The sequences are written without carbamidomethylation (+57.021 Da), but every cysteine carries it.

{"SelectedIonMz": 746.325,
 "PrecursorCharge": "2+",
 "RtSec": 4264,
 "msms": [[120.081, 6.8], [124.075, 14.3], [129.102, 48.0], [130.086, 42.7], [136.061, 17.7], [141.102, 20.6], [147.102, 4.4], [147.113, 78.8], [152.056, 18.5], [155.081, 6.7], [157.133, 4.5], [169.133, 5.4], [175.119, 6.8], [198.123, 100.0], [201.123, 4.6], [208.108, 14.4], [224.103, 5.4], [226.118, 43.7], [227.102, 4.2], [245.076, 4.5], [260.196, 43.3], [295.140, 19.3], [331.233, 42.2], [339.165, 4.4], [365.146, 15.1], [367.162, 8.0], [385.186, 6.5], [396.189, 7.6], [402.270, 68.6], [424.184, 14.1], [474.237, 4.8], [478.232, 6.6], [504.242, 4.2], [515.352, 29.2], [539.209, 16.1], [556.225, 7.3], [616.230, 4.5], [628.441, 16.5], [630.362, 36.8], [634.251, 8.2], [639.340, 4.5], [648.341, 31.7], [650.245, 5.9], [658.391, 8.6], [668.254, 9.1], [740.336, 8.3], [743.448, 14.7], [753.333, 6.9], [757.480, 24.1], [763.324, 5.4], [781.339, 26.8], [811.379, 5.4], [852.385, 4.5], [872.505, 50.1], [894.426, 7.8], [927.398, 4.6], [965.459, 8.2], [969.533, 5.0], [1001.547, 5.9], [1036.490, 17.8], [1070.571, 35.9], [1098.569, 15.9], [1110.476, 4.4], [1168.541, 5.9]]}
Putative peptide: GS[+79.9663]VS[+79.9663]EDELIAAIK [0.99]
Mods: phosphorylation on S2 and phosphorylation on S4 | Molecular formula: C57H100N14O28P2 | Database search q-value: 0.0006 | Protein match: Reticulon-1 (Rtn1, Q8K0T0) | Position in protein: 349-361
Assigned peaks: 129.102: y1-H2O+, 130.086: y1-NH3+, 147.113: y1+, 226.118: b3-H3PO4+, 245.076: int(ED), 260.196: y2+, 331.233: y3+, 402.270: y4+, 515.352: y5+, 628.441: y6+, 757.480: y7+, 872.505: y8+, 1001.547: y9+, 1070.571: y10-H3PO4+, 1168.541: y10+

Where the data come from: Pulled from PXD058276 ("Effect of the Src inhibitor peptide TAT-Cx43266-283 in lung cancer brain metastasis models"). Taxon: Mus musculus. Sample conditions: extract: phosphopeptides (titanium dioxide enrichment). Digestion enzyme: trypsin. The instrument was Q Exactive.